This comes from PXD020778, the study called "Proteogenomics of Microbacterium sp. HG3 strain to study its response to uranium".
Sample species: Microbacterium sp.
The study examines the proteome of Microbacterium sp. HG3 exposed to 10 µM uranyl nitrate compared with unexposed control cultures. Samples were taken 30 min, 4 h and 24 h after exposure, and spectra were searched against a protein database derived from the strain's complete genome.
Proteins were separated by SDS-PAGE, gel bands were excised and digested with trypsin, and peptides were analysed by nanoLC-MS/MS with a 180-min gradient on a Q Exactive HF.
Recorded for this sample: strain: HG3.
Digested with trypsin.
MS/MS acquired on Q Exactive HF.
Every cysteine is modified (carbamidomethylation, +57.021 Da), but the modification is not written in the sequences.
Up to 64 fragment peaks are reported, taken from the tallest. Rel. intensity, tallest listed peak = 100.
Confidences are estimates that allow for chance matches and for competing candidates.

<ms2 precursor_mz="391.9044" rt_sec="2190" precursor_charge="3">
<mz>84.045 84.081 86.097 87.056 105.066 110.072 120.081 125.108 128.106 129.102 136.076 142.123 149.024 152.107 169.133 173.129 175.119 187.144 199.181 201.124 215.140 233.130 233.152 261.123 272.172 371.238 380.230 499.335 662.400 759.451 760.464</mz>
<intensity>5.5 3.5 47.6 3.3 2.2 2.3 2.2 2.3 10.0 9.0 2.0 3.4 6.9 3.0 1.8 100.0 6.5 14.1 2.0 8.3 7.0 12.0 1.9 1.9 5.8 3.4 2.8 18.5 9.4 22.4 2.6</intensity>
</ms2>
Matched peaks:
175.119	y1
272.172	y2
371.238	y3
499.335	y4
662.400	y5
759.451	y6
380.230	y6^2
201.124	b2
173.129	a2
187.144	int. LT-CO
215.140	int. LT
233.130	int. PY-CO
261.123	int. PY
84.081	imm. K-NH3
86.097	imm. L/I
136.076	imm. Y
Candidates, best first:
* SILTPYKVPR	0.99
Modified residues: none; Monoisotopic mass: 1172.6917 Da; Mass error: -0.3 ppm; Matched intensity: 82%; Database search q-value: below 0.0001; Measured neutral mass: 1172.691 Da; Order not shown by the fragments: S1-I2, L3-T4